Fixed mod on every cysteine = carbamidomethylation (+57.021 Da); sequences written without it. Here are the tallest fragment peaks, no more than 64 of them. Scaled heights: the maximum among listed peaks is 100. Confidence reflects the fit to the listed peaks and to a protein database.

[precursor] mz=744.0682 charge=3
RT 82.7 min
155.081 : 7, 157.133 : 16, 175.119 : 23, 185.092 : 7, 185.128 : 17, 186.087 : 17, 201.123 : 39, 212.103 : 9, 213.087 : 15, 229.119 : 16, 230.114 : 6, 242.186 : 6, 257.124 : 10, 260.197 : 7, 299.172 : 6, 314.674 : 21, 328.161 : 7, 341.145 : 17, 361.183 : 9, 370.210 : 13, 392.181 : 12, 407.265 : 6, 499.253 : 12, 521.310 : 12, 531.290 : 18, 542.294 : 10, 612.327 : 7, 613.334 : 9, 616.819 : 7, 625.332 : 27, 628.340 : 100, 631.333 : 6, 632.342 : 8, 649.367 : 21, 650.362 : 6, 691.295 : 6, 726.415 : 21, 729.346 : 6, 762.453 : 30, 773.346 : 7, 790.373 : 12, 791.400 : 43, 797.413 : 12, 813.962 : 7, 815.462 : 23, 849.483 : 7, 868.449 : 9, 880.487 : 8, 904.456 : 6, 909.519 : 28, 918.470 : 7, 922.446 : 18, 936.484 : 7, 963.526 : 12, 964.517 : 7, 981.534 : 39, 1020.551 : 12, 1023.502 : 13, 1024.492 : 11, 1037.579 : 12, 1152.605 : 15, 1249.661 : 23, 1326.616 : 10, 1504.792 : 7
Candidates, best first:
* IAGQLKDPGTPDQFLQNFLK (confident)
PTMs: none; Molecular formula: C102H160N26O30; Monoisotopic mass: 2229.1794 Da; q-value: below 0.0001; From protein: Sulfotransferase 2B1 (Sult2b1, O35400); Residues: 159-178; Taxon: Mus musculus; Measured neutral mass: 2229.183 Da; Order not shown by the fragments: I1-A2, G3-Q4, L5-D7, P8-G9, L19-K20
Annotated peaks:
  981.53 b10
  762.45 y6
  909.52 y7
  625.33 y10++
  1249.66 y10
  649.37 y5
  726.42 b7
  531.29 b11-NH3++
  185.13 b2
  341.15 internal PDQ
  157.13 a2
  1152.61 y9
  370.21 b4
  963.53 b10-H2O
  1037.58 y8
  521.31 y4
  1020.55 y8-NH3
  257.12 internal AGQ
  880.49 b9
  632.34 y5-NH3
  1504.79 y13
  260.20 y2
  964.52 b10-NH3
  616.82 y10-NH3++
  242.19 y2-H2O
  407.27 y3
  299.17 internal GQL
Probably co-isolated: DLYANNVLSGGTTMYPGIADR/3 at m/z 743.36, with y1 175.12, b2 229.12, y3 361.18, b3 392.18, y6 628.34, b7 790.37, y7 791.40, y8 922.45

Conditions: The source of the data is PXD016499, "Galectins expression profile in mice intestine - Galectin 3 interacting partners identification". Taxon: Mus musculus. Proteins were subjected to digestion with trypsin. Fragment ions were generated by HCD.